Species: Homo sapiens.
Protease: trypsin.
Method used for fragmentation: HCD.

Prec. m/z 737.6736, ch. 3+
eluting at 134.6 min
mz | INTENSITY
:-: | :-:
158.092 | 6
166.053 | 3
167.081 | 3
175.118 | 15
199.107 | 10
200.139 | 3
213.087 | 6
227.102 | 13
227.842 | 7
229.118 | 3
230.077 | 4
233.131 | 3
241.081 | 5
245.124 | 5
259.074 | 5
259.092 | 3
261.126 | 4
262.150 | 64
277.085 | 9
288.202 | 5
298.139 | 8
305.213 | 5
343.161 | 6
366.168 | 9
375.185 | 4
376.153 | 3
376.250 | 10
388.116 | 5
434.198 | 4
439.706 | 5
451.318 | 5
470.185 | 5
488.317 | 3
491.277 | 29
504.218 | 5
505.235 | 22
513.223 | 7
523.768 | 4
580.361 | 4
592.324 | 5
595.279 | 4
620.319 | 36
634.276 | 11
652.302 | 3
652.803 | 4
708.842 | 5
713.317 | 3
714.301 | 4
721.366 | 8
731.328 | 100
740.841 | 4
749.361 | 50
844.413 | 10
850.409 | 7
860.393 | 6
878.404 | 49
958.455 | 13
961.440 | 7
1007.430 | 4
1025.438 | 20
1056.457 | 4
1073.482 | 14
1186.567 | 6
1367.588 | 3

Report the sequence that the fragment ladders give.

From precursor m/z 737.6736 and charge 3+, the neutral mass comes to 2209.999 Da.

The y series is read from the C-terminus and starts from water plus a proton (19.018):
y1 175.118: +156.100 = R
y2 262.150: +87.032 = S
y4 434.198: +172.048 = a gap (could be D + G, in either order)
y5 505.235: +71.037 = A
y6 634.276: +129.041 = E
y7 731.328: +97.052 = P
y8 844.413: +113.085 = L/I
y9 958.455: +114.042 = N
y10 1073.482: +115.027 = D
y11 1186.567: +113.085 = L/I
The whole peptide (MH+) lies 1024.44 above the last y ion, matching a gap, not read here

For the b series, read from the N-terminus and start from a proton (1.007):
b1 376.250: +375.243 = A with the terminal +304.21
b2 491.277: +115.027 = D
b3 620.319: +129.042 = E
b4 749.361: +129.042 = E
b5 878.404: +129.043 = E
b6 1025.438: +147.034 = M(+15.99)
b? 1367.588: +342.150 = a gap, not read here

What the steps support is [TMTpro]-ADEEEM[Oxidation]LDNLPEA[172.048]SR; they leave the rest open. L is written for L/I.

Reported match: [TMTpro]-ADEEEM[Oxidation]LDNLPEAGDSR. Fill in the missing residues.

172.048 Da is GD, whose residues add up to 172.048.
Peptide mass: 2209.997 Da (calculated).

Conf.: 99%
Explained peaks: 731.328 -> y7, 262.150 -> y2, 749.361 -> b4, 878.404 -> b5, 620.319 -> b3, 491.277 -> b2, 505.235 -> y5, 1025.438 -> b6, 175.118 -> y1, 1073.482 -> y10, 958.455 -> y9, 227.102 -> PE internal, 634.276 -> y6, 376.250 -> b1, 844.413 -> y8, 199.107 -> PE-CO internal, 366.168 -> y7++, 277.085 -> EM[Oxidation] internal, 298.139 -> PEA internal, 721.366 -> a4, 850.409 -> a5, 961.440 -> b6-CH4SO, 860.393 -> b5-H2O, 158.092 -> y1-NH3, 1186.567 -> y11, 343.161 -> LDN internal, 259.074 -> EM[Oxidation]-H2O internal, 245.124 -> y2-NH3, 592.324 -> a3, 241.081 -> EE-H2O internal, 470.185 -> PEAGD internal, 305.213 -> cleaved tag, 714.301 -> y7-NH3, 261.126 -> M[Oxidation]L internal, 434.198 -> y4, 1056.457 -> y10-NH3, 1007.430 -> b6-H2O, 230.077 -> DN internal, 233.131 -> M[Oxidation]L-CO internal, 376.153 -> M[Oxidation]LD internal, 259.092 -> EE internal, 229.118 -> LD internal, 713.317 -> y7-H2O, 1367.588 -> b9